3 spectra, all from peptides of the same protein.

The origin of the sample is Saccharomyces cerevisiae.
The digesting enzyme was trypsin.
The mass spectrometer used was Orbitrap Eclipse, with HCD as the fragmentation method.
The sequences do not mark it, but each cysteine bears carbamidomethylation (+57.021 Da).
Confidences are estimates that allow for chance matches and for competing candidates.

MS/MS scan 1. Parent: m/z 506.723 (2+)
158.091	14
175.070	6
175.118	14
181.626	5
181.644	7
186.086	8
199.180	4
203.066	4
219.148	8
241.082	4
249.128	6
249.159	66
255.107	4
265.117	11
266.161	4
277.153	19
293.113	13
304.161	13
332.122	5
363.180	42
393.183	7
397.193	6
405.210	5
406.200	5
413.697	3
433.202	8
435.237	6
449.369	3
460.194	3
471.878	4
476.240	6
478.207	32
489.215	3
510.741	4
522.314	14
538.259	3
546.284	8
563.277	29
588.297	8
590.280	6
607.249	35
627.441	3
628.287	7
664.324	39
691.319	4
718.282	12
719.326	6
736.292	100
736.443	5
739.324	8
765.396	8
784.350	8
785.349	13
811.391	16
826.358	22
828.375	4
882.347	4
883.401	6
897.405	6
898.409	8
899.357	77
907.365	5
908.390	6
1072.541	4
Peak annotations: 175.12 = y1, 363.18 = y3, 478.21 = y4, 607.25 = y5, 736.29 = y6, 899.36 = y7, 277.15 = b2, 406.20 = b3, 158.09 = y1-NH3, 460.19 = y4-H2O, 718.28 = y6-H2O, 249.16 = a2, 265.12 = internal YE-CO, 293.11 = internal YE
Sequence: IYEEN[Deamidated]GMR
Assignment confidence: 99%

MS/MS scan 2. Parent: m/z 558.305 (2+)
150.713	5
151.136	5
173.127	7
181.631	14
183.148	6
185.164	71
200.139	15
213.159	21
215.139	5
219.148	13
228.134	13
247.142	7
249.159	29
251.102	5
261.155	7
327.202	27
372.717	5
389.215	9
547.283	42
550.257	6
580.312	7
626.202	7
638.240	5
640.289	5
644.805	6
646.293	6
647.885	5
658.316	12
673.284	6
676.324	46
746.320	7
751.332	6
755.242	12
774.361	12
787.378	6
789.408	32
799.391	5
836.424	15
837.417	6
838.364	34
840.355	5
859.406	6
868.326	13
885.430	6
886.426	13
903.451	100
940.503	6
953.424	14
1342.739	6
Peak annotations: 261.16 = y3, 389.22 = y5, 547.28 = y7, 676.32 = y8, 789.41 = y9, 903.45 = y10, 213.16 = b2, 327.20 = b3, 658.32 = y8-H2O, 886.43 = y10-NH3, 185.16 = a2, 200.14 = internal IN-CO, 228.13 = internal IN
Sequence: VINLEGTGAGGK
Assignment confidence: 99%

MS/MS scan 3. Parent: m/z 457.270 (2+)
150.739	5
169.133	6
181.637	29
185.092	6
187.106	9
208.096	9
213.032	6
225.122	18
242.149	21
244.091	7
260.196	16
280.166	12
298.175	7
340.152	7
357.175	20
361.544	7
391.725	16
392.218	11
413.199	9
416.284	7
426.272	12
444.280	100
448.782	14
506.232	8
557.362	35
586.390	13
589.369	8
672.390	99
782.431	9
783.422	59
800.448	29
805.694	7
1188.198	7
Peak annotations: 260.20 = y2, 444.28 = y4, 557.36 = y5, 672.39 = y6, 800.45 = y7, 242.15 = b2, 357.18 = b3, 426.27 = y4-H2O, 782.43 = y7-H2O, 783.42 = y7-NH3, 391.73 = y7-H2O++, 392.22 = y7-NH3++, 225.12 = b2-NH3, 340.15 = b3-NH3, 185.09 = internal PS, 244.09 = internal QD, 280.17 = internal LPS-H2O, 298.18 = internal LPS, 413.20 = internal DLPS
Sequence: LQDLPSIK
Assignment confidence: 99%

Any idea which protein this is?
Vacuolar membrane protease (PFF1, P38244).

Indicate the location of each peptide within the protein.
VINLEGTGAGGK (222-233), IYEENGMR (279-286), LQDLPSIK (754-761).

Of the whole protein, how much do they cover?
The covered part amounts to 28 of 976 residues (3%).